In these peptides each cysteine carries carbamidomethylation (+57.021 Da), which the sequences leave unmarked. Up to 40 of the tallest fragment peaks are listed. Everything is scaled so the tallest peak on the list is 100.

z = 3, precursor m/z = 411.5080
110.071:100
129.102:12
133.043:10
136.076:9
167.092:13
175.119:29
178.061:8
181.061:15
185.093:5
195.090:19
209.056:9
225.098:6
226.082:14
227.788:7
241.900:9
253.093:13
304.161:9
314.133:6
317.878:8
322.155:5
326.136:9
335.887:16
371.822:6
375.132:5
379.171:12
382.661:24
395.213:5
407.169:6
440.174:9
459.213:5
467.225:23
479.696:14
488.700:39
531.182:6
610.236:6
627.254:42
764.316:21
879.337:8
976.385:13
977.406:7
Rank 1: DHYDATAM(ox)HR
Posterior probability: 0.90
Molecular formula: C50H73N17O18S | Theoretical neutral mass: 1231.5040 Da | Precursor mass error: -1.5 ppm | Explained intensity: 30% | Cleavages seen: 4 of 9 | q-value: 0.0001 | Protein's organism: Mus musculus
Fragment matches: 175.119 = y1; 459.213 = y3; 253.093 = b2; 531.182 = b4; 395.213 = y3-CH4SO; 225.098 = a2; 110.071 = imm. H; 136.076 = imm. Y
Another precursor seems to contribute: ENQTGHPDHCYER (4+), giving 304.161 = y2; 467.225 = y3; 627.254 = y4; 764.316 = y5; 879.337 = y6

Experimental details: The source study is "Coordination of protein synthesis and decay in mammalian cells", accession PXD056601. The sample material stems from Mus musculus. Digest: trypsin. Instrument: Orbitrap Exploris 480, HCD.